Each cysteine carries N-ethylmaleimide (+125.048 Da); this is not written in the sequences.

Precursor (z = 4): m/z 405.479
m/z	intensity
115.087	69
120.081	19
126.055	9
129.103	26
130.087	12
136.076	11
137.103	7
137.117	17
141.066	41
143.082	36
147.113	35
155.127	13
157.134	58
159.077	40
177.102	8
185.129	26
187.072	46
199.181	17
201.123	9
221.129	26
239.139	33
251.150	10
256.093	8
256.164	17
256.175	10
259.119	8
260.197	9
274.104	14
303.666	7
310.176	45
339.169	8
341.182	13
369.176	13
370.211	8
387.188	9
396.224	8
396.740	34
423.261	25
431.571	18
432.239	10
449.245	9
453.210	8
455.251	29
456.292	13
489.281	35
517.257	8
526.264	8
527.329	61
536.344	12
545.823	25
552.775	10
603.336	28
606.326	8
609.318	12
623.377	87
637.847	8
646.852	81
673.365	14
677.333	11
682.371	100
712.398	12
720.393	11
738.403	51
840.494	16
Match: AAIASDIHKESVHLK - almost certain
Formula: C71H119N21O22 | Theoretical neutral mass: 1617.8839 Da | Explained intensity: 39% | Backbone bonds with an ion: 10 of 14 | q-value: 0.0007 | Measured neutral mass: 1617.887 Da
Peak annotations: 147.11 -> y1 | 260.20 -> y2 | 712.40 -> y6 | 840.49 -> y7 | 489.28 -> y8²⁺ | 545.82 -> y9²⁺ | 603.34 -> y10²⁺ | 646.85 -> y11²⁺ | 431.57 -> y11³⁺ | 682.37 -> y12²⁺ | 455.25 -> y12³⁺ | 143.08 -> b2 | 256.16 -> b3 | 129.10 -> y1-H2O | 130.09 -> y1-NH3 | 637.85 -> y11-H2O²⁺ | 673.37 -> y12-H2O²⁺ | 396.22 -> b5-H2O | 115.09 -> a2 | 453.21 -> int(SDIH)
Likely interfering peptide: ADSLIYK, 2+, precursor 405.23. Ions: 187.07 -> b2 | 274.10 -> b3 | 310.18 -> y2 | 387.19 -> b4 | 423.26 -> y3 | 536.34 -> y4 | 623.38 -> y5 | 738.40 -> y6

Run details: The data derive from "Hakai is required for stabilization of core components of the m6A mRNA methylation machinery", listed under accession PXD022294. Species: Drosophila melanogaster. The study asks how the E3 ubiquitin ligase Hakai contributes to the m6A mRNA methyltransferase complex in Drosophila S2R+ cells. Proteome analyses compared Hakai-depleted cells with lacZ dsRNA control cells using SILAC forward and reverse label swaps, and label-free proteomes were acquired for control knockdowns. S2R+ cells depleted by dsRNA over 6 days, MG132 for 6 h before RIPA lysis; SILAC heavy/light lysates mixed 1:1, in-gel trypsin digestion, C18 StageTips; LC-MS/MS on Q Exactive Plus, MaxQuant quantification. Digested with trypsin. Measured on Q Exactive Plus (HCD).